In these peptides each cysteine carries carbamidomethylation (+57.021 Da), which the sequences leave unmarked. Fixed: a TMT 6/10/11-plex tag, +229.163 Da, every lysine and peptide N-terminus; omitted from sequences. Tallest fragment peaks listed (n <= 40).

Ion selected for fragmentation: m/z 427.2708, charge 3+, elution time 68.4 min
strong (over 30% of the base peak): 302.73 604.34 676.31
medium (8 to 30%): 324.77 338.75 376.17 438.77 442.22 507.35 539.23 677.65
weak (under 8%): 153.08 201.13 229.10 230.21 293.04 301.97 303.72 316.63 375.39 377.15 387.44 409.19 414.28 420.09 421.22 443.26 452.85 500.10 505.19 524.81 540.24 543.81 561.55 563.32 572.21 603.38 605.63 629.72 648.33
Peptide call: LVPHPMK
How sure: 99%
Close rivals: none in contention
Mods: only the fixed ones
Mass error: +1.4 ppm
Share of listed intensity explained: 73%
Bonds covered: 5 of 6
Measured neutral mass: 1278.791 Da
Fragment ions: y3^2+ at 302.73; b4^2+ at 338.75; y1 at 376.17; y1 M+1 at 377.15; a2 at 414.28; b2 at 442.22; b2 M+1 at 443.26; b6^2+ at 452.85; y2 at 507.35; b3 at 539.23; b3 M+1 at 540.24; y3 at 604.34; b4 at 676.31

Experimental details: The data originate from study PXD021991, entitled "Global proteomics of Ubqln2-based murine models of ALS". Organisms in this study: Homo sapiens and Mus musculus. Conditions of this sample: material: hippocampus; tmt channels: Ubqln2 knockout and wild type littermates mixed; method: TMT10-plex SPS-MS3, Orbitrap Fusion; fraction: 7. Digestion: trypsin. Which fragmentation method? CID. Expect fragment mass errors of up to 0.5 m/z.